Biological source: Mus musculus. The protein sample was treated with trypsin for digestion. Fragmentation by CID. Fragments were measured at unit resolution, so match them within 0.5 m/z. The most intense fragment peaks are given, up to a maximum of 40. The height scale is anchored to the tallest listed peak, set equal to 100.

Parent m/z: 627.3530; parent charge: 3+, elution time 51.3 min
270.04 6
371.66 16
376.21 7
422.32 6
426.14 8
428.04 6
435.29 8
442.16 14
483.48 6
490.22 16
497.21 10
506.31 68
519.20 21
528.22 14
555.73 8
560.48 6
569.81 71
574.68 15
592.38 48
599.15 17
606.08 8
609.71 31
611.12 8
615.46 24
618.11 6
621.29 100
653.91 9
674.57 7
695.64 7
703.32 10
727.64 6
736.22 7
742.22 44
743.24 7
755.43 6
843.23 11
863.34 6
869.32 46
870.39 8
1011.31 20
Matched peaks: 371.66 -> y7(2+); 422.32 -> y8(2+); 435.29 -> b6(2+); 442.16 -> b2; 497.21 -> y10-H2O(2+); 506.31 -> y10(2+); 519.20 -> b8(2+); 569.81 -> b9(2+); 618.11 -> b10(2+); 621.29 -> precursor-H2O(3+); 653.91 -> b11(2+); 703.32 -> b12(2+); 742.22 -> y7; 743.24 -> y7 isotope; 843.23 -> y8; 869.32 -> b6; 870.39 -> b6 isotope; 1011.31 -> y10
Candidate: (tmt)-LVPDSQPATPAVSNVR
Probability: 90%
Modified residues: a TMT 6/10/11-plex tag on the N-terminus
Formula: C79[13C]4H139N22[15N]O26
Calculated monoisotopic mass: 1879.0366 Da
Matched intensity: 64%
Species: Mus musculus
Order not fixed by the main ion series: L1-V2, P3-Q6, P7-A8, S13-R16